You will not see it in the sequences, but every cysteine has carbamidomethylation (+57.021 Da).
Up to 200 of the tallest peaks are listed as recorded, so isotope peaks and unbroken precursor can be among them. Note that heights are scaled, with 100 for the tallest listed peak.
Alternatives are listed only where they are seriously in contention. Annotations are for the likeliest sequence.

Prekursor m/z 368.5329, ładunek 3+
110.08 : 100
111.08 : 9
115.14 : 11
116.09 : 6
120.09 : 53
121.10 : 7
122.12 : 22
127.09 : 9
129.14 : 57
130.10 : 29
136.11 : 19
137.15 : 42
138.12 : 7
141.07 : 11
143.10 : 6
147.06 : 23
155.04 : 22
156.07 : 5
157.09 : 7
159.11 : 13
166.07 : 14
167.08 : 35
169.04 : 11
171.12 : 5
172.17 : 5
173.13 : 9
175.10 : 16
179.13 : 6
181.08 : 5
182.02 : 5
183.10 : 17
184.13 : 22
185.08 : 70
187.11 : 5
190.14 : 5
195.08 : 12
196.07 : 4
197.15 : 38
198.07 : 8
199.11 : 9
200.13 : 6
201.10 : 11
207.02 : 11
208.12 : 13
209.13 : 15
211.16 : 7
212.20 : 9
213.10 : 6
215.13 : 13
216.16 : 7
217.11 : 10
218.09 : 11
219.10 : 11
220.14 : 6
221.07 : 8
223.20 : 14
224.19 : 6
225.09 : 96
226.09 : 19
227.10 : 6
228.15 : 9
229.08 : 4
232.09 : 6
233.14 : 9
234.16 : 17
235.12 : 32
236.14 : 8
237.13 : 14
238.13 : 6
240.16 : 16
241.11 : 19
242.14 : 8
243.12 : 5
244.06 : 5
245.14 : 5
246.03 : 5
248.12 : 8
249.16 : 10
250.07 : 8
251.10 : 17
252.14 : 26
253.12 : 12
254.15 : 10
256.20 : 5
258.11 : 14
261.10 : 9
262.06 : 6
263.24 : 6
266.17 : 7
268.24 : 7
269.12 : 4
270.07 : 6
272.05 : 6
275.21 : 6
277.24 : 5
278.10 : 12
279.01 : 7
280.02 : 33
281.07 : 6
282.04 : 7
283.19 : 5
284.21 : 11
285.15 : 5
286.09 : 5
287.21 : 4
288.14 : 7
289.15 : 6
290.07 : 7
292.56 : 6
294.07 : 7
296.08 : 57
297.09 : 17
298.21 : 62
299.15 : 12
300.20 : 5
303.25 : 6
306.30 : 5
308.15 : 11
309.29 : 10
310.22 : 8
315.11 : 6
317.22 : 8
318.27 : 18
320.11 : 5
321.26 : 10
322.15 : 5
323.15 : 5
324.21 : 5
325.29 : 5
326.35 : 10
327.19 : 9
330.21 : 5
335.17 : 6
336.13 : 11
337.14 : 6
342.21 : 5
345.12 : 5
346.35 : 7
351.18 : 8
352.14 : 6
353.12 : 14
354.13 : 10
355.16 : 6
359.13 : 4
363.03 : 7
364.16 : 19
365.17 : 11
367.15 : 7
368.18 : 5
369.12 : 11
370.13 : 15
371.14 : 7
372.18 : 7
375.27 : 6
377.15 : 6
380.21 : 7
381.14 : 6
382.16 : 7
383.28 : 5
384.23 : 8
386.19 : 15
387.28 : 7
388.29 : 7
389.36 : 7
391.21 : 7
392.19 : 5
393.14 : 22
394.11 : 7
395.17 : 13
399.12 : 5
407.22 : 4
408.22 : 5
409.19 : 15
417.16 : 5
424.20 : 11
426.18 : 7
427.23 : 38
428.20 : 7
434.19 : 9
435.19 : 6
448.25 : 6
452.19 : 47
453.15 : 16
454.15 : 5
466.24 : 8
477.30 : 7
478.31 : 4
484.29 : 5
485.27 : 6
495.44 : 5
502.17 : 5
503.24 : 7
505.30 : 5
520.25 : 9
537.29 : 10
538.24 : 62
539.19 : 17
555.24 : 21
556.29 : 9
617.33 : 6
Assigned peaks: 185.08 is y1 +R(+10.01) | 298.21 is y2 +I | 427.23 is y3 +E | 555.24 is y4 +Q | 225.09 is b2 +SH | 296.08 is b3 +A | 395.17 is b4 +V | 452.19 is b5 +G | 167.08 is y1-H2O | 537.29 is y4-H2O | 207.02 is b2-H2O | 197.15 is a2 | 278.10 is b3-H2O or y4++ | 110.08 is immonium H | 428.20 is y3 iso1 | 453.15 is b5 iso1 | 556.29 is y4 iso1
Best match: SHAVGPQEIR(+10.01)
Certainty: confident
Other candidates: n/a
Modified residues: a heavy SILAC label on R10
Monoisotopic mass: 1102.5759 Da
Backbone bonds with an ion: 8 of 9
Source protein: ATP-dependent DNA helicase DDX31 (DDX31, Q9H8H2)
Residues: 678-687
Species: Homo sapiens

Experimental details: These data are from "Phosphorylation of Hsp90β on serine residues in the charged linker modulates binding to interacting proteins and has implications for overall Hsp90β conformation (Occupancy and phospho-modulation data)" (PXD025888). In terms of species, the sample is from Homo sapiens. Recorded on Orbitrap Fusion. MS2 resolution: low (0.5 m/z tolerance).